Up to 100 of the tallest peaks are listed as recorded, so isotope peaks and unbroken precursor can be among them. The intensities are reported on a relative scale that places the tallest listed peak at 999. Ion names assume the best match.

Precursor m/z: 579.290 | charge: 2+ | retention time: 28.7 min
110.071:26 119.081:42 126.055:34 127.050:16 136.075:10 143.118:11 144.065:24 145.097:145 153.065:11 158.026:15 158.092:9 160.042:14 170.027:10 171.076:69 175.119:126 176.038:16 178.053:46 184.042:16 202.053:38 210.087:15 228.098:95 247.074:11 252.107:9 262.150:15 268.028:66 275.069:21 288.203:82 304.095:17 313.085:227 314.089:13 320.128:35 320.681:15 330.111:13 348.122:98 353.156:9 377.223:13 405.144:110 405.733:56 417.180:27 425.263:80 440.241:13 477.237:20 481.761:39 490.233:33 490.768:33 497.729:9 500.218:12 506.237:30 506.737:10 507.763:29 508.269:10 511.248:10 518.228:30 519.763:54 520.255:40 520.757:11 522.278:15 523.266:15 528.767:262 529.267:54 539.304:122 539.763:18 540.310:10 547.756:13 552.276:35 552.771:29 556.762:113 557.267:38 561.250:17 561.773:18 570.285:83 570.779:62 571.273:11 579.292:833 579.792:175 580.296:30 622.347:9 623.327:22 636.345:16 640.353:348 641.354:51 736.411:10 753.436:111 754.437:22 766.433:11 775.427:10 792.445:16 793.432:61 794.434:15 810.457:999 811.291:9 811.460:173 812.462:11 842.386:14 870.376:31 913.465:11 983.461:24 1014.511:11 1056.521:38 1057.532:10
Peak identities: y1 at 175.119 | y5 at 640.353 | y5^2+ at 320.681 | y6 at 753.436 | y6^2+ at 377.223 | y7 at 810.457 | y7^2+ at 405.733 | b3 at 348.122 | b4 at 405.144 | b5 at 518.228 | b9 at 983.461 | y1-NH3 at 158.092 | y5-H2O at 622.347 | y5-NH3 at 623.327 | y6-NH3 at 736.411 | y7-H2O at 792.445 | y7-NH3 at 793.432 | b3-H2O at 330.111 | b5-H2O at 500.218 | a3 at 320.128 | a5 at 490.233 | parent-H2O^2+ at 570.285 | parent-NH3^2+ at 570.779 | parent^2+ at 579.292 | imm(H) at 110.071 | parent^2+ isotope at 579.792 | parent^2+ 2nd isotope at 580.296 | y5 isotope at 641.354 | y6 isotope at 754.437 | y7-NH3 isotope at 794.434 | y7 isotope at 811.460 | y7 2nd isotope at 812.462
Top candidate: EAM(ox)GLKHEAR, probability 0.60; alternatively something unlisted, probability 0.40

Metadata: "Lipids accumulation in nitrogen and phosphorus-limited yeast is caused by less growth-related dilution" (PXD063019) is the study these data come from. The study's record names Yarrowia lipolytica and Rhodotorula toruloides. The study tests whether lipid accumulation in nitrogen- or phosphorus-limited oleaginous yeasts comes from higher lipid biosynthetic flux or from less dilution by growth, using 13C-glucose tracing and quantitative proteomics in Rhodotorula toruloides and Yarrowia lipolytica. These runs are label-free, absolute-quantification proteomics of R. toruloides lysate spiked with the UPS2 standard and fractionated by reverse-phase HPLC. Experimental condition: strain: IFO0880; material: cells; method: label-free data-dependent acquisition, Orbitrap Fusion Lumos. enzyme=trypsin. These are HCD spectra.